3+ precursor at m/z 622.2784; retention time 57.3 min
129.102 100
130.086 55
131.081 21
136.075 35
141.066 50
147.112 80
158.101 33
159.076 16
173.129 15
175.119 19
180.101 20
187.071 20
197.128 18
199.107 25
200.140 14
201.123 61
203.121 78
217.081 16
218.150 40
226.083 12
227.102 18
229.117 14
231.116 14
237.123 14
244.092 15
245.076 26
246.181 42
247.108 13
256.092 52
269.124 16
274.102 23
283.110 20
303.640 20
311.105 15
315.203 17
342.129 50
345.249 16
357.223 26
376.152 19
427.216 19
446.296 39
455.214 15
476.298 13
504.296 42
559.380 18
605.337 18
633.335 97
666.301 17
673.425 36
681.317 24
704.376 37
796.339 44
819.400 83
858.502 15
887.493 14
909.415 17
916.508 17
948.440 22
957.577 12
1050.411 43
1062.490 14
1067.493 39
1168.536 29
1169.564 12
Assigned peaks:
* 129.10 = y1-H2O
* 130.09 = y1-NH3
* 131.08 = a2
* 136.08 = imm. Y
* 141.07 = b2-H2O
* 147.11 = y1
* 159.08 = b2
* 256.09 = b3-H2O
* 274.10 = b3
* 376.15 = int DIM[Oxidation]
* 455.21 = y6^2
* 666.30 = y10^2
* 681.32 = y4
* 796.34 = y5
* 909.42 = y6
* 1067.49 = y8
* 1168.54 = y9
Possible sequences:
1) GTDIM[Oxidation]YTGTLDC[Carbamidomethyl]W[Dioxidation]RK (probable, 90%)
Mods: oxidation on M5, carbamidomethylation on C12 and dioxidation on W13
Error: +0.1 ppm
Explained intensity: 34%
Backbone bonds with an ion: 9 of 14
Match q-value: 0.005
Protein match: ADP/ATP translocase 2 (SLC25A5, P05141)
Residues: 246-260
Order taken from the database: G1-T2, I4-M5, G8-T9, C12-R14

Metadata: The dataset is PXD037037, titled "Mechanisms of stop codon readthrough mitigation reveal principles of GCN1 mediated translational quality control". The study covers Caenorhabditis elegans and Homo sapiens. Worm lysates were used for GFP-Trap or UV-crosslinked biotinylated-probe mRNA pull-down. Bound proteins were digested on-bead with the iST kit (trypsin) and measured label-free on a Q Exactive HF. The digesting enzyme was trypsin. Precursors were fragmented using HCD; instrument: Q Exactive HF.